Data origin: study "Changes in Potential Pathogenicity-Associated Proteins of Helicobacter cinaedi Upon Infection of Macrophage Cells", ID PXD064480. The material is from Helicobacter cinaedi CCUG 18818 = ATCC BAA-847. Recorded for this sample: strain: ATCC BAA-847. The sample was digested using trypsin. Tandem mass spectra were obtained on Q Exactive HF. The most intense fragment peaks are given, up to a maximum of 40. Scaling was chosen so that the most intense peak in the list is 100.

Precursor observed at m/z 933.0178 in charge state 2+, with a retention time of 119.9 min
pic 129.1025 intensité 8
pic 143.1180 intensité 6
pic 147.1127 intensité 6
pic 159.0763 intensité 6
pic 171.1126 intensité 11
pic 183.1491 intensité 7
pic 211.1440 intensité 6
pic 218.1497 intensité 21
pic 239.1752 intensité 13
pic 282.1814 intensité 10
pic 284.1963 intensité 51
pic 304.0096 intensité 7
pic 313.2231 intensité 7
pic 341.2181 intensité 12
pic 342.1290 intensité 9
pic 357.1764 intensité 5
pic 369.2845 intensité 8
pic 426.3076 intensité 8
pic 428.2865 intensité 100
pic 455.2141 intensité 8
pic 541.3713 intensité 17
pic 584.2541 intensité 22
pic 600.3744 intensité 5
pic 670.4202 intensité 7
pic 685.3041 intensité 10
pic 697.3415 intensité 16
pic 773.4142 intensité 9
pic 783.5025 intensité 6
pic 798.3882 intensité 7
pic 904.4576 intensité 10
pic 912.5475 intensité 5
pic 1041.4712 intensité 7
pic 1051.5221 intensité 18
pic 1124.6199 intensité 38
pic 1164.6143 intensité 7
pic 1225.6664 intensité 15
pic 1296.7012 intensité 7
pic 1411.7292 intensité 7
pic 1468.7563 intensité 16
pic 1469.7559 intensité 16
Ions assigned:
| m/z | ion |
|---|---|
| 147.1127 | y1 +K |
| 218.1497 | y2 +A |
| 428.2865 | y4 +PI |
| 541.3713 | y5 +I |
| 783.5025 | y7 +LE |
| 912.5475 | y8 +E |
| 1124.6199 | y10 +PD |
| 1225.6664 | y11 +T |
| 1296.7012 | y12 +A |
| 1411.7292 | y13 +N[Deamidated] |
| 1468.7563 | y14 +G |
| 171.1126 | b2 +LG |
| 284.1963 | b3 +I |
| 129.1025 | y1-H2O |
| 313.2231 | y3-H2O |
| 143.1180 | a2 |
| 183.1491 | internal IP-CO |
| 211.1440 | internal IP |
| 282.1814 | internal PIA |
| 341.2181 | internal GILG |
| 342.1290 | internal PDE |
| 357.1764 | internal LGN[Deamidated]A |
| 455.2141 | internal PDEL |
| 584.2541 | internal PDELE |
| 697.3415 | internal PDELEI |
| 1469.7559 | y14 M+1 |
Assignment: LGILGN[Deamidated]ATPDELEIPIAK (secure, 99%)
Chemical formula: C84H141N19O28
Precursor mass error: +0.9 ppm
Intensity explained: 78%
Bond coverage: 13 of 17
From protein: Type VI secretion protein, VC_A0114 family (HCBAA847_1601, A0AAI8QGN0)
Location: 176-193
Observed mass: 1864.021 Da
Stretches of unproven order: L1-G2, P9-D10, L12-E13, P15-I16